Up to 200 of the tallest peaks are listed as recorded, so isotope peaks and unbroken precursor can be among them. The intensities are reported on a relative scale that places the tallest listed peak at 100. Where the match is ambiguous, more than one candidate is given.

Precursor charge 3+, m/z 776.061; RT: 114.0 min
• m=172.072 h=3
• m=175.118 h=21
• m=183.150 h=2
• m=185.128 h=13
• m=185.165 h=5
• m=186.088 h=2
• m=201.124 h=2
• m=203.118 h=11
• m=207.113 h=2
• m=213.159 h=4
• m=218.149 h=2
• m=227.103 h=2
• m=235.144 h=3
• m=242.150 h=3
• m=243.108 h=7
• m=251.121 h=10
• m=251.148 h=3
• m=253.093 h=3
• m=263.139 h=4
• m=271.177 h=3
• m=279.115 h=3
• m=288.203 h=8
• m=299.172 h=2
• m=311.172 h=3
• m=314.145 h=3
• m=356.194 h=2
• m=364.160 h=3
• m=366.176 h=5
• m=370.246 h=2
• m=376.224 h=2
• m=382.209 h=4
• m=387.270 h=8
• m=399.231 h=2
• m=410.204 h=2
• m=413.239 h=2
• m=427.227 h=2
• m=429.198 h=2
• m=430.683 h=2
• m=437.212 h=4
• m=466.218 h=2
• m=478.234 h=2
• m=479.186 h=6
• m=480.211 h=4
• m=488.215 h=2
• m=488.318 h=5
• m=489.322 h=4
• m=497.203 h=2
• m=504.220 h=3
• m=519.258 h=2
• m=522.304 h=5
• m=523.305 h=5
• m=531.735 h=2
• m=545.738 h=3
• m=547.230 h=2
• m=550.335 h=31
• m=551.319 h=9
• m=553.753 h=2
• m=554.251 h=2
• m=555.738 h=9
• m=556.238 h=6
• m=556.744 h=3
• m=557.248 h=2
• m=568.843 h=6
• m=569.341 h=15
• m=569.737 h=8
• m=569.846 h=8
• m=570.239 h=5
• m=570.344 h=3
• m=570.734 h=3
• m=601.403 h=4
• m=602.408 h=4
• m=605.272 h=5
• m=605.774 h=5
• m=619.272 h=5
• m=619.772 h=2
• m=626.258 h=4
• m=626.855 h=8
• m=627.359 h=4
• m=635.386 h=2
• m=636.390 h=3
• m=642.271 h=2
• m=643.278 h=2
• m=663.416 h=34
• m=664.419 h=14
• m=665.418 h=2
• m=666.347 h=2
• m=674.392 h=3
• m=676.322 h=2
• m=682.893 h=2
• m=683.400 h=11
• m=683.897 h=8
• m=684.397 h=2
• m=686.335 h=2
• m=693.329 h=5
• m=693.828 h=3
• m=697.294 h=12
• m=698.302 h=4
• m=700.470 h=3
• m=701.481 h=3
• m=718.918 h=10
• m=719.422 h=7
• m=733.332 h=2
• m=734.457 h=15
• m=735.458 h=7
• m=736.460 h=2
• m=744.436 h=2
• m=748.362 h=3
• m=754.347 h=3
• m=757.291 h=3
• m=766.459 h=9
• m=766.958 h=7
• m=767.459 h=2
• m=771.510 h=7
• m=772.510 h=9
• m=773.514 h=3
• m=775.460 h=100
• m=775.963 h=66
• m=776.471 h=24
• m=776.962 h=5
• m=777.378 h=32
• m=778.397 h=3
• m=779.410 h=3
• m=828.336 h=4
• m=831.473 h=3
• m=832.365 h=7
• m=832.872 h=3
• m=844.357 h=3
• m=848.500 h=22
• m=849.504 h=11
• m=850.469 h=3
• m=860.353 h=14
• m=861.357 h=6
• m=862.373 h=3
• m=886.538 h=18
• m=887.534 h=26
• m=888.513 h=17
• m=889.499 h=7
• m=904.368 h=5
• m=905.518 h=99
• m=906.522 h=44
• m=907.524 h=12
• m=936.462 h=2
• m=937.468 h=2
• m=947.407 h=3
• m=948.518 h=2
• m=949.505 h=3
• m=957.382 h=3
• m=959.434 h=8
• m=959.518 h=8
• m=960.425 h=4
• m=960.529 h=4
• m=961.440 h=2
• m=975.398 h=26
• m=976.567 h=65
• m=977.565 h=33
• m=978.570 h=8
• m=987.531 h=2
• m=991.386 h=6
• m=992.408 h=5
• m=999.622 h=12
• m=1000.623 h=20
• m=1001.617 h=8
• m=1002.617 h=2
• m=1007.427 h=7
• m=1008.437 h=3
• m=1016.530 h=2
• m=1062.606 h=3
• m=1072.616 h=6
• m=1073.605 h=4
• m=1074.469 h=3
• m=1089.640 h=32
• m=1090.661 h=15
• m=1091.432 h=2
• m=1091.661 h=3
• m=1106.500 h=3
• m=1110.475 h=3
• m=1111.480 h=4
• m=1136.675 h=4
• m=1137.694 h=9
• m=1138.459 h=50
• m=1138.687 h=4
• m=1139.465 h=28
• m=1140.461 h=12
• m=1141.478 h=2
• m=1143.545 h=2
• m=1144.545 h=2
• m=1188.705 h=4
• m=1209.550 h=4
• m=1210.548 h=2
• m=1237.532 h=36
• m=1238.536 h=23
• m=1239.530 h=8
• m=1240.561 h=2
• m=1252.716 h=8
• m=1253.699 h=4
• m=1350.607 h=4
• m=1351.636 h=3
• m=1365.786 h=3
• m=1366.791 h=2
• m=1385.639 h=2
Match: FMPEHDFAYVLAGNAIYVIR 99%
Mods: none | Cleavages seen: 16 of 19 | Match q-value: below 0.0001 | From protein: Factor interacting with DNA helicase PcrA (BATR1942_16680, A0ABN3ZF98) | Taxon: Bacillus atrophaeus | Neutral mass: 2325.161 Da | Residues the ladder does not order: F1-M2, P3-H5
Peak labels:
mz,ion
175.118,y_1
288.203,y_2
387.270,y_3
550.335,y_4
663.416,y_5
734.457,y_6
848.500,y_7
905.518,y_8
976.567,y_9
1089.640,y_10
1188.705,y_11
279.115,b_2
642.271,b_5
757.291,b_6
904.368,b_7
975.398,b_8
1138.459,b_9
569.737,b_9++
1237.532,b_10
619.272,b_10++
1350.607,b_11
832.365,b_15++
271.177,y_2-NH3
370.246,y_3-NH3
831.473,y_7-NH3
959.518,y_9-NH3
1072.616,y_10-NH3
957.382,b_8-H2O
251.121,a_2
947.407,a_8
1110.475,a_9
172.072,int(GN)
185.128,int(LA)
185.165,int(VL-CO)
186.088,int(NA)
213.159,int(VL)
227.103,int(PE)
235.144,int(YV-CO)
242.150,int(LAG)
243.108,int(AGN)
253.093,int(HD)
263.139,int(YV)
299.172,int(NAI)
314.145,int(AGNA)
356.194,int(LAGN)
364.160,int(PEH)
376.224,int(YVL)
479.186,int(PEHD)
497.203,int(DFAY)
626.258,int(PEHDF)
697.294,int(PEHDFA)
570.239,b_9++ 13C
619.772,b_10++ 13C
643.278,b_5 13C
664.419,y_5 13C
665.418,y_5 13C2
698.302,int(PEHDFA) 13C
735.458,y_6 13C
736.460,y_6 13C2
832.872,b_15++ 13C
849.504,y_7 13C
906.522,y_8 13C
907.524,y_8 13C2
960.529,y_9-NH3 13C
977.565,y_9 13C
978.570,y_9 13C2
1111.480,a_9 13C
1139.465,b_9 13C
1140.461,b_9 13C2
1238.536,b_10 13C
1239.530,b_10 13C2

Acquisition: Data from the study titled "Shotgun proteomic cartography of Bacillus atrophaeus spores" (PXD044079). The sample was prepared from Bacillus atrophaeus ATCC 9372. Sample conditions: strain: ATCC 9372; material: spores; extract: SDS-PAGE single band, trypsin digest. Proteolysis was carried out with trypsin. Measurements were performed with Q Exactive HF as the instrument.